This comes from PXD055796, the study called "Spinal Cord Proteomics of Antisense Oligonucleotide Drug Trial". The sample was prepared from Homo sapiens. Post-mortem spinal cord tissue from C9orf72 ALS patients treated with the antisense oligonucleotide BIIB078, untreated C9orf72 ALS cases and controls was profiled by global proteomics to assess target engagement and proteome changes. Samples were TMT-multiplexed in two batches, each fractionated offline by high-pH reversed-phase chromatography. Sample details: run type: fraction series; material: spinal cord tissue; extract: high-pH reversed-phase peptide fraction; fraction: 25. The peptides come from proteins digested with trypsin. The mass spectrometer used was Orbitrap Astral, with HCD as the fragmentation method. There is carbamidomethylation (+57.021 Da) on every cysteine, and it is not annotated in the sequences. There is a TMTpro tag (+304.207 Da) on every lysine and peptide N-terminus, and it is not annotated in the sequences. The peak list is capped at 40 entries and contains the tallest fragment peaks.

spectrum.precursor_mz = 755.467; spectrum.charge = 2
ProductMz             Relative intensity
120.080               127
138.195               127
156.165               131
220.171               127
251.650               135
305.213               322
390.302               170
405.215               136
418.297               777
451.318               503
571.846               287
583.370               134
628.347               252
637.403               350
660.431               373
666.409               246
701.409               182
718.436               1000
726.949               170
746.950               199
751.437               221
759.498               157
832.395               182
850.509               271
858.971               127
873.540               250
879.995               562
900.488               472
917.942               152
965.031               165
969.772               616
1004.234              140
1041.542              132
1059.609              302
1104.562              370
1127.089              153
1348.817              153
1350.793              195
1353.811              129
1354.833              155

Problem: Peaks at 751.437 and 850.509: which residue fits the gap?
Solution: That is a gap of 99.072, so it matches valine (V) (residue mass 99.068).

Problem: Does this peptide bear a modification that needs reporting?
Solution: No reportable modification.

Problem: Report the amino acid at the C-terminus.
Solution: Residue: lysine (K).

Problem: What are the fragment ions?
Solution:
mz,ion
305.213,tag ion
390.302,a1
418.297,b1
451.318,y1
637.403,y2
660.431,b3
746.950,p-NH3^2+
751.437,y3
759.498,b4
850.509,y4
873.540,b5
1059.609,b6

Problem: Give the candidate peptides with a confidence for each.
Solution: LLEVNWK
Posterior probability: 98%

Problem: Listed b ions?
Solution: b1, b3, b4, b5 and b6.

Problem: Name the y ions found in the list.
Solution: y1, y2, y3 and y4.

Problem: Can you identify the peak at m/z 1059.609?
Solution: The peak at m/z 1059.609 comes from b6, that is, the first 6 residues (LLEVNW), charge 1+.

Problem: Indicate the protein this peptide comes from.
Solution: Membrane-bound glycerophospholipid O-acyltransferase 1 (MBOAT1, Q6ZNC8), residues 219 to 225.